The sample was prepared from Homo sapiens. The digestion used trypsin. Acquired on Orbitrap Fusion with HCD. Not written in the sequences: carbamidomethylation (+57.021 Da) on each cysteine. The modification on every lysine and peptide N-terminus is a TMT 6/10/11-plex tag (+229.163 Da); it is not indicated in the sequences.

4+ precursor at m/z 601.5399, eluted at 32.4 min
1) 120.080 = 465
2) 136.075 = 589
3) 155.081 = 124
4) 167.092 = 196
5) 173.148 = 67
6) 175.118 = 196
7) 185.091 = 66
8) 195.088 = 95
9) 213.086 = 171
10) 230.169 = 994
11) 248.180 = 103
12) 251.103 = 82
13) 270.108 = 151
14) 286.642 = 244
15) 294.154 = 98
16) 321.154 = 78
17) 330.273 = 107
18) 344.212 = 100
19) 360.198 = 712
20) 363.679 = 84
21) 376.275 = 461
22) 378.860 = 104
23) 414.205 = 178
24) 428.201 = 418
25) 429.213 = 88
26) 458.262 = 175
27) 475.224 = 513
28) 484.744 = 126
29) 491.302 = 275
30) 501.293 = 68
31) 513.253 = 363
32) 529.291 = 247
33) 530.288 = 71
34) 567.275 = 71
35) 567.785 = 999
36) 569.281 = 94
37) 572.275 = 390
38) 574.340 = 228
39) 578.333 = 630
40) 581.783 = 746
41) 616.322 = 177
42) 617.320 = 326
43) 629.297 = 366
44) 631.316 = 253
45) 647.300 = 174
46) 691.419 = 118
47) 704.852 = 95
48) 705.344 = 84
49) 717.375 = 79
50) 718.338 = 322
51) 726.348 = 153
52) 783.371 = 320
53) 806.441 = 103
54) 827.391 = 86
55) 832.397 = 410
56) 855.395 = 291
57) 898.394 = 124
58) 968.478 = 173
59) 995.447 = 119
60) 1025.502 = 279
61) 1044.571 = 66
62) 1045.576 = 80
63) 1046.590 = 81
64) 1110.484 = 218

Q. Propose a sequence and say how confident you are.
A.
1) QCEAHLGHVFPDGPGPN(+0.98)GQR (prob. 0.99)

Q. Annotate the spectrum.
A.
cleaved tag 230.169
b8^2 581.783
y3 360.198
y4 475.224
imm. F 120.080
b5^2 428.201
y5 572.275
y6 629.297
b7^2 513.253
b4 718.338
y8 783.371
b5 855.395
b7 1025.502
b9^2 631.316
y5^2 286.642
y1 175.118
internal GH-28 167.092
b3 647.300
b6 968.478
internal PD 213.086
y7 726.348
internal PDG 270.108
b6^2 484.744
y9 898.394
internal GP 155.081
y10 995.447
internal GHV 294.154
internal GH 195.088
b10^2 704.852
y7^2 363.679
internal PD-28 185.091